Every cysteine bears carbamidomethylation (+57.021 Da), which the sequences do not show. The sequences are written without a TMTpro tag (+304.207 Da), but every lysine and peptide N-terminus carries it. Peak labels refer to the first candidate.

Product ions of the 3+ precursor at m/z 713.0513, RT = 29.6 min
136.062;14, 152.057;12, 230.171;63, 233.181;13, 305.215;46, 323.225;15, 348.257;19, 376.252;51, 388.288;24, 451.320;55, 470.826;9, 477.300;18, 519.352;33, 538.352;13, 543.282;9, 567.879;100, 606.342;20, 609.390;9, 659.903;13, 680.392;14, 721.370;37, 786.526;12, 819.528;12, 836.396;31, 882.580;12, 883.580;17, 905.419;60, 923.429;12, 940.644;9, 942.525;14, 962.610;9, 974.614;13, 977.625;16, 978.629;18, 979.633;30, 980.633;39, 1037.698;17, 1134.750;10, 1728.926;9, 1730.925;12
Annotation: {"567.879": "y5++", "905.419": "b6-H3PO4", "451.320": "y1", "376.252": "b1", "305.215": "whole tag", "721.370": "b4", "519.352": "y4++", "836.396": "b5", "606.342": "b3", "348.257": "a1", "477.300": "b2", "1037.698": "y4", "680.392": "p-H3PO4+++", "659.903": "y7-H3PO4++", "1134.750": "y5", "470.826": "y3++", "940.644": "y3"}
Leading candidate: ATEDDS[Phospho]PPGKK (confidence 99%)
Calculated monoisotopic mass: 2136.1286 Da
Precursor mass error: +1.6 ppm
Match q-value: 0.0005
Observed mass: 2136.132 Da
Stretches of unproven order: G9-K10

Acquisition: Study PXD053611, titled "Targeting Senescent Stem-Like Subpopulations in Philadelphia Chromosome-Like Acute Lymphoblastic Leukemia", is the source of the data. In terms of species, the sample is from Mus musculus. The study looks for mechanisms of therapeutic escape in CRLF2-rearranged Ph-like acute lymphoblastic leukemia patient-derived xenografts treated in vivo with the JAK inhibitor ruxolitinib. Leukemia cells harvested at five treatment timepoints from two xenograft models were combined in one TMT16 phosphoproteomics pool. The pool was fractionated, and each run is one fraction. Cells were lysed, digested, desalted and labelled with TMT16, then pooled. The pool was separated by high-pH HPLC into 40 fractions concatenated to 20. Phosphopeptides were enriched with TiO2 and analysed on a Q Exactive HF. Sample details: run type: fraction series; material: leukemia cells from xenograft; health: CRLF2-rearranged Ph-like B-cell acute lymphoblastic leukemia; treatment: ruxolitinib in vivo; extract: TiO2 phosphopeptide enrichment; mixed channels: ruxolitinib 0, 3, 7, 28, 56 days in two xenograft models; fraction: 4. The protein sample was treated with trypsin for digestion. Spectra were acquired by HCD fragmentation; the instrument was Q Exactive HF.